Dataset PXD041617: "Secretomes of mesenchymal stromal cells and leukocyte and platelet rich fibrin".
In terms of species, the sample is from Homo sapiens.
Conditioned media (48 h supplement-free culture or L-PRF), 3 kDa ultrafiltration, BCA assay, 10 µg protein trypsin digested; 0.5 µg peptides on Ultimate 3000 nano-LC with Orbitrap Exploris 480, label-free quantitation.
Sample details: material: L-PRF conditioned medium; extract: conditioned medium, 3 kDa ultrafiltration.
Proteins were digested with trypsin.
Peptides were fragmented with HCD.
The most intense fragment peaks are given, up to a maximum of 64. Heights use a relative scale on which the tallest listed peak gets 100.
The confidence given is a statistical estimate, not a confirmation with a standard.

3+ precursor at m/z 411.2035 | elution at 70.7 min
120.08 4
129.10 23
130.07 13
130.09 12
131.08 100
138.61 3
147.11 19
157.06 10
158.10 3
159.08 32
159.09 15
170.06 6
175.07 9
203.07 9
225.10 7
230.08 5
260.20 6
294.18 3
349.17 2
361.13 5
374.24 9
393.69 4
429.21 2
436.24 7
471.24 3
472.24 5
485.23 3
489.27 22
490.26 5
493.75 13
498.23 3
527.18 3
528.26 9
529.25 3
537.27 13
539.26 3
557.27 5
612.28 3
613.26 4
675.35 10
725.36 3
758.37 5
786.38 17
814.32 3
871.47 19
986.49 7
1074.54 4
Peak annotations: y(1)-H2O = 129.10 | y(1)-NH3 = 130.09 | a(2) = 131.08 | y(1) = 147.11 | b(2) = 159.08 | immonium W = 159.09 | internal-SD-CO = 175.07 | internal-SD = 203.07 | internal-DN = 230.08 | y(2) = 260.20 | b(4) = 361.13 | y(3) = 374.24 | y(7)^2+ = 436.24 | y(4)-NH3 = 472.24 | y(8)-NH3^2+ = 485.23 | y(4) = 489.27 | y(8)^2+ = 493.75 | internal-DLT[-18.0106]W = 498.23 | y(9)-H2O^2+ = 528.26 | y(9)^2+ = 537.27 | y(5) = 675.35 | y(7) = 871.47 | y(8) = 986.49
Putative peptide: SASDLT[-18.0106]WDNLK
Conf.: 0.90
Matched intensity: 75% | Backbone bonds with an ion: 8 of 10 | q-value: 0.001 | Organism: Homo sapiens | Observed mass: 1230.589 Da